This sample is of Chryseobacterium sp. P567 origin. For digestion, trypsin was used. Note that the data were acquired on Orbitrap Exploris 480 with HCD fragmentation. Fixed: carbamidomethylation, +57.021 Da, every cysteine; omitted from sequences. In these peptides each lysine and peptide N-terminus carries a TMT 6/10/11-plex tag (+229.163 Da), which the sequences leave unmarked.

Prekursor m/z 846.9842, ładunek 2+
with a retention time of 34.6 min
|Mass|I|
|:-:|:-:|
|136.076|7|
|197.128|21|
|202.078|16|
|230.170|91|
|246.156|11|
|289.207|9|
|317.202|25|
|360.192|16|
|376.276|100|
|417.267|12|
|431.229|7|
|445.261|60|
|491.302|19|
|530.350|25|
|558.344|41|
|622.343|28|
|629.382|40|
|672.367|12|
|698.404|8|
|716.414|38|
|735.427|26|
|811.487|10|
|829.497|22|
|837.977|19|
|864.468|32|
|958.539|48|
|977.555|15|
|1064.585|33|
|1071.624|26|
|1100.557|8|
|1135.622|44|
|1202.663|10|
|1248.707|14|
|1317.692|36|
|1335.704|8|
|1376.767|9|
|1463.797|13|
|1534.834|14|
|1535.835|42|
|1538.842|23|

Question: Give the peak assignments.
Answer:
376.276	y1
491.302	y2
622.343	y3
735.427	y4
864.468	y5
977.555	y6
1064.585	y7
1135.622	y8
1248.707	y9
1376.767	y10
317.202	b1
445.261	b2
558.344	b3
629.382	b4
716.414	b5
829.497	b6
958.539	b7
1071.624	b8
1202.663	b9
1317.692	b10
698.404	b5-H2O
811.487	b6-H2O
289.207	a1
417.267	a2
530.350	a3
837.977	precursor-H2O(2+)
230.170	cleaved tag

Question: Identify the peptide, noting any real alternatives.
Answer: SQIASIEIMDK
Match probability: 99%

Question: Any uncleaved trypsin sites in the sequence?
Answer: Missed sites: 0.

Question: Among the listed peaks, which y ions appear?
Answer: y1, y2, y3, y4, y5, y6, y7, y8, y9 and y10.

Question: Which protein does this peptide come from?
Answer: Translocation/assembly module TamB (EU348_15215, A0A411DQ54, Chryseobacterium indologenes), residues 535 to 545.